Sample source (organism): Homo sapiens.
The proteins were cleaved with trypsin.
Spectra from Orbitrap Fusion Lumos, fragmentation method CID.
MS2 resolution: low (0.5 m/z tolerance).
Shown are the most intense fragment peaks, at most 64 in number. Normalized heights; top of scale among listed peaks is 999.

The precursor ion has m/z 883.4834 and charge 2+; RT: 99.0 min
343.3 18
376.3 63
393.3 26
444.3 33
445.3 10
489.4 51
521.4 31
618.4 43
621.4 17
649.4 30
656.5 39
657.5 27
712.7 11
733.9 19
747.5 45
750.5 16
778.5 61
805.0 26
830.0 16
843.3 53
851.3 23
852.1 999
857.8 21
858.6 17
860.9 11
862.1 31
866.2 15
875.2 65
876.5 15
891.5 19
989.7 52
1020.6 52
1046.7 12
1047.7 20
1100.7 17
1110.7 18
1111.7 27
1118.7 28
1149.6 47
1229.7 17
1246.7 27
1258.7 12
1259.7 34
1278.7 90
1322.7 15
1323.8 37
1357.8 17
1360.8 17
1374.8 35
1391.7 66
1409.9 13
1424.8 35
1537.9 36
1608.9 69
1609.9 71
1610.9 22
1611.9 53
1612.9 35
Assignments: 376.3 -> y1 +K[TMT6plex]; 621.4 -> y3 +NM; 444.3 -> b2 +[TMT6plex]-IT; 656.5 -> b4 +PD; 1259.7 -> b9; 489.4 -> y2-H2O; 989.7 -> a7; 445.3 -> b2 M+1
Match: [TMT6plex]-ITPDM[Oxidation]TLQNMK[TMT6plex], probability 90%
Modifications: a TMT 6/10/11-plex tag on the N-terminus, oxidation on M5 and a TMT 6/10/11-plex tag on K11
Molecular formula: C70[13C]8H134N16[15N]2O23S2
Theoretical neutral mass: 1764.9520 Da
Mass error: +0.2 ppm
Bond coverage: 5 of 10
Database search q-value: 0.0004
Source protein: E3 SUMO-protein ligase RanBP2 (RANBP2, P49792)
Species: Homo sapiens
Measured neutral mass: 1764.952 Da